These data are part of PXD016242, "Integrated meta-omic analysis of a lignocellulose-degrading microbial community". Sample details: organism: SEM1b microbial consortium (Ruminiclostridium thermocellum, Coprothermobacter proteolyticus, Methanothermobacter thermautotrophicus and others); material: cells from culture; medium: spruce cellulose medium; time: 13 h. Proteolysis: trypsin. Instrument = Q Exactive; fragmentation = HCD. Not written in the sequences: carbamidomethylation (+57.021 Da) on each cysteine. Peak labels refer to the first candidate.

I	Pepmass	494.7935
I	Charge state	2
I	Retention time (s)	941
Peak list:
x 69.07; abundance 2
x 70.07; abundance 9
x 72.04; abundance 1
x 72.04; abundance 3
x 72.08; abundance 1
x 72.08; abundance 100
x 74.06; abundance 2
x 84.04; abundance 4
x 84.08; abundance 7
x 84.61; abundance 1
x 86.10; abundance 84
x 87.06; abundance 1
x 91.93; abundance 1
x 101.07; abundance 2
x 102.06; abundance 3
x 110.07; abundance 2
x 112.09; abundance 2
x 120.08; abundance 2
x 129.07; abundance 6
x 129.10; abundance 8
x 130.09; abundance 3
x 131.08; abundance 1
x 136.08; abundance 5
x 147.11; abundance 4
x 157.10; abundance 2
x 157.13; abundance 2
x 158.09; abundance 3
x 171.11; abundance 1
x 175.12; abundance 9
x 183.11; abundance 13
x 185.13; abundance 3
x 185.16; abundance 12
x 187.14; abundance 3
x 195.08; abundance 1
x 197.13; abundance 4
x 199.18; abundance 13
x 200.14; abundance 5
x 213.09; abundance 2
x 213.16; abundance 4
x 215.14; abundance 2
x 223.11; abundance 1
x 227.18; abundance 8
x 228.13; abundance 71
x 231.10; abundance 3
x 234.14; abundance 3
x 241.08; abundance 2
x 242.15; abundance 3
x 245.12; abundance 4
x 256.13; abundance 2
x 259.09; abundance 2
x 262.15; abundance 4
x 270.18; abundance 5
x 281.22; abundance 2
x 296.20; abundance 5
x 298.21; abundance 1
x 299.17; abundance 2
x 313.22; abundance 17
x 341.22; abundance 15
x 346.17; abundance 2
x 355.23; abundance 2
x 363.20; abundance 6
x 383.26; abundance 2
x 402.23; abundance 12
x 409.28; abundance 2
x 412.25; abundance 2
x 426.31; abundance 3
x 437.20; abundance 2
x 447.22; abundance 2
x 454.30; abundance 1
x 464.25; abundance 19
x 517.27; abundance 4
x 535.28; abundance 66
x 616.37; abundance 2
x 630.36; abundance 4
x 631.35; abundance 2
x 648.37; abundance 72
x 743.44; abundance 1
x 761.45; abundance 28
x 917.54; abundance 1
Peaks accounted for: y1 at 175.12 | y2 at 262.15 | y3 at 363.20 | y4 at 464.25 | y5 at 535.28 | y6 at 648.37 | y7 at 761.45 | y9 at 917.54 | b2 at 129.07 | b3 at 228.13 | b4 at 341.22 | b5 at 454.30 | y1-17 at 158.09 | y2-17 at 245.12 | y3-17 at 346.17 | y4-17 at 447.22 | y5-18 at 517.27 | y6-18 at 630.36 | y7-18 at 743.44 | a2 at 101.07 | a3 at 200.14 | a4 at 313.22 | a5 at 426.31 | int GV-28 at 129.10 | int GV at 157.10 | int LA-28 at 157.13 | int LA at 185.13 | int VI-28 at 185.16 | int IL-28 at 199.18 | int VI at 213.16 | int IL at 227.18 | int GVI at 270.18 | int ILA at 298.21 | int GVIL at 383.26 | V immonium at 72.08 | T immonium at 74.06 | L/I immonium at 86.10 | R-17 immonium at 112.09
Possible identities:
1. AGVILATTSR [almost certain]
Formula: C42H77N13O14
Monoisotopic mass: 987.5713 Da
Matched intensity: 82%
Backbone bonds with an ion: 9 of 9
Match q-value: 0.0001
Measured neutral mass: 987.572 Da
Order not fixed by the main ion series: none